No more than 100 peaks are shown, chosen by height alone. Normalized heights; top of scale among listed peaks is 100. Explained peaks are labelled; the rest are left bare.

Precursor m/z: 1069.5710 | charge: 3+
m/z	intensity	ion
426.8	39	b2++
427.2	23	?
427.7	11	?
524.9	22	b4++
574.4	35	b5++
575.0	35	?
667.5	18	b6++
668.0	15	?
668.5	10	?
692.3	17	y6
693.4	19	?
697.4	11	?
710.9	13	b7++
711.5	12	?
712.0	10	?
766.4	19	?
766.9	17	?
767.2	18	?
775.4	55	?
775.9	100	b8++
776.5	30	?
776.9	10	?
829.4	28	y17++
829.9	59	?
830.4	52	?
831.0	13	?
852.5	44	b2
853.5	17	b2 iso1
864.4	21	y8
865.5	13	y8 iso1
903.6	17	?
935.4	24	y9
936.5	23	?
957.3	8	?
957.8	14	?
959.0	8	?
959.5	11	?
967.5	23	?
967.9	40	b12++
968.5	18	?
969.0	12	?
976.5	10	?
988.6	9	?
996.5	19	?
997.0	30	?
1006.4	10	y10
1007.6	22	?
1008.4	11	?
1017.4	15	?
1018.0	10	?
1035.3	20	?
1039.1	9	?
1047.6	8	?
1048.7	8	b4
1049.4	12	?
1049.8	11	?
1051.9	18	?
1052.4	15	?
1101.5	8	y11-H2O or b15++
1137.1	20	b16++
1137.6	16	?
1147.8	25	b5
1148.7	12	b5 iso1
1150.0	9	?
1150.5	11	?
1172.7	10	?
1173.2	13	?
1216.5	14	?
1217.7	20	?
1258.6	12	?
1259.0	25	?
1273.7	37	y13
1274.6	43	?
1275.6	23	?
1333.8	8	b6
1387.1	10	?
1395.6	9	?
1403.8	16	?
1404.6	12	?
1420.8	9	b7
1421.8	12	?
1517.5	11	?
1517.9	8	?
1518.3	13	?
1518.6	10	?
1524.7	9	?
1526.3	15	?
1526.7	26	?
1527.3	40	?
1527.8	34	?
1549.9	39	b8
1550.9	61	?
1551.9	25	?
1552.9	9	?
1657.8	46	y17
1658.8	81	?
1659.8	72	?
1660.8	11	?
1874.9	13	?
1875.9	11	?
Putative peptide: (+304.21)-K(+304.21)DPVVWSEPGTEGPIAAGDLAGFER
Assignment confidence: confident
Mods: a TMTpro tag on the N-terminus and a TMTpro tag on K1
Intensity explained: 31%
Source protein: Ectoine hydroxylase (KY5_1780, A0A291Q5I6)
Protein positions: 25-49
Protein's organism: Streptomyces formicae

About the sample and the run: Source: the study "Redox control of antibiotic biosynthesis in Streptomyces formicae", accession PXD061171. Species of origin: Streptomyces formicae. Recorded for this sample: material: whole-cell biomass; medium: SFM agar; time: 5 days growth. The protease here was trypsin. Instrument used: Orbitrap Eclipse. Fragmentation used: CID. Fragment masses are of low resolution, good to about 0.5 m/z.